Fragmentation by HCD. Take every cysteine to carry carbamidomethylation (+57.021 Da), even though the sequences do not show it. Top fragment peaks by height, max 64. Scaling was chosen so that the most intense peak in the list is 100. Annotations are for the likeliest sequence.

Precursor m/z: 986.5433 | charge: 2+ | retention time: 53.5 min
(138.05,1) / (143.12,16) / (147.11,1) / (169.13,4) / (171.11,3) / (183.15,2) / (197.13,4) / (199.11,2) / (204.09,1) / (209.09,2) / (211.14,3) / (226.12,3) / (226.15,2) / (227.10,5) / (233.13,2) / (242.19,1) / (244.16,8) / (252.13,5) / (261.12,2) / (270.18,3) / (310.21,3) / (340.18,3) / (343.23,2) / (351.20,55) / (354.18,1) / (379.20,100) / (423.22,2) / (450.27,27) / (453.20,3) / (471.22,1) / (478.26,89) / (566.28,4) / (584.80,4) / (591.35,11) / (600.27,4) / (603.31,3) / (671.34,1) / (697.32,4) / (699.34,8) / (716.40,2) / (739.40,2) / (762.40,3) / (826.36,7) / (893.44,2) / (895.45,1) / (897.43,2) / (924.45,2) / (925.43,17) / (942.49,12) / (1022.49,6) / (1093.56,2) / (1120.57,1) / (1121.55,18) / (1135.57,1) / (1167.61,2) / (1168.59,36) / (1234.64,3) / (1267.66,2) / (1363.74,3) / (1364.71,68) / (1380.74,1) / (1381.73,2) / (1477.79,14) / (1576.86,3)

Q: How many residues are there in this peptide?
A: Length: 18 residues.

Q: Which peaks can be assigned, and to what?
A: {"147.11": "y1 +K", "244.16": "y2 +P", "343.23": "y3 +V", "603.31": "y5 +ME", "716.40": "y6 +I", "942.49": "y8 +PE", "1168.59": "y10 +PQ[+0.9840]", "584.80": "y10^2+", "1267.66": "y11 +V", "1364.71": "y12 +P", "1477.79": "y13 +L", "739.40": "y13^2+", "1576.86": "y14 +V", "226.12": "b2 +QP", "226.15": "y2-H2O", "209.09": "b2-NH3", "379.20": "b4-NH3", "478.26": "b5-NH3", "591.35": "b6-NH3", "143.12": "internal AV-CO", "169.13": "internal PV-CO", "171.11": "internal AV", "183.15": "internal LP-CO", "197.13": "internal PV", "199.11": "internal PQ[+0.9840]-CO", "211.14": "internal LP", "227.10": "internal PQ[+0.9840]", "270.18": "internal AVV", "310.21": "internal VLP", "340.18": "internal PEI", "423.22": "internal PVPQ[+0.9840]", "453.20": "internal PQ[+0.9840]PE", "471.22": "internal PEIM", "566.28": "internal PQ[+0.9840]PEI", "600.27": "internal PEIME", "697.32": "internal PQ[+0.9840]PEIM", "699.34": "internal PEIMEV"}

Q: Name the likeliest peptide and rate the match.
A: QPAVVLPVPQ[+0.9840]PEIMEVPK
Chance of being right: 0.99

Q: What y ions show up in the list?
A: y1, y2, y3, y5, y6, y8, y10, y11, y12, y13 and y14.

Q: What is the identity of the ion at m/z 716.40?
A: That peak, m/z 716.40, is y6: the last 6 residues (IMEVPK), charge 1+.

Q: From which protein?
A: Beta-casein (CSN2, P05814), residues 86 to 103.